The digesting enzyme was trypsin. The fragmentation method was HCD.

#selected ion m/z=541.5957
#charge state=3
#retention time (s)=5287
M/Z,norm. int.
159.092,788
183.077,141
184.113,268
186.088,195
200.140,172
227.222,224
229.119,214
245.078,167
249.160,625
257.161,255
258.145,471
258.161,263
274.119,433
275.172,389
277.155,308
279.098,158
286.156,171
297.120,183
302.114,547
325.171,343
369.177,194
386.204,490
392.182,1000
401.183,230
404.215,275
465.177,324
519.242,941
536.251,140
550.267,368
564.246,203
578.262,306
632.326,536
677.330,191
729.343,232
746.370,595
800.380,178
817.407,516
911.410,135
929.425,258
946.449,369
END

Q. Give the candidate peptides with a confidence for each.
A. IYDWVEANLDEQK
Reliability: confident

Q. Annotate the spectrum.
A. 159.092 = Imm-W, 186.088 = AN internal, 229.119 = VE internal, 245.078 = DE internal, 249.160 = a2, 257.161 = y2-H2O, 258.145 = y2-NH3, 258.161 = WV-CO internal, 274.119 = DW-CO internal, 275.172 = y2, 277.155 = b2, 279.098 = YD internal, 286.156 = WV internal, 302.114 = DW internal, 386.204 = y3-H2O, 392.182 = b3, 401.183 = DWV internal, 404.215 = y3, 465.177 = YDW internal, 519.242 = y4, 550.267 = a4, 564.246 = YDWV internal, 578.262 = b4, 632.326 = y5, 677.330 = b5, 729.343 = y6-NH3, 746.370 = y6, 800.380 = y7-NH3, 817.407 = y7, 929.425 = y8-NH3, 946.449 = y8

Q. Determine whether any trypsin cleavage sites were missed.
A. No, none.

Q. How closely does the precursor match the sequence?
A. The calculated m/z comes out at 541.5947, for an error of +1.8 ppm.

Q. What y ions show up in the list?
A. y2, y3, y4, y5, y6, y7 and y8.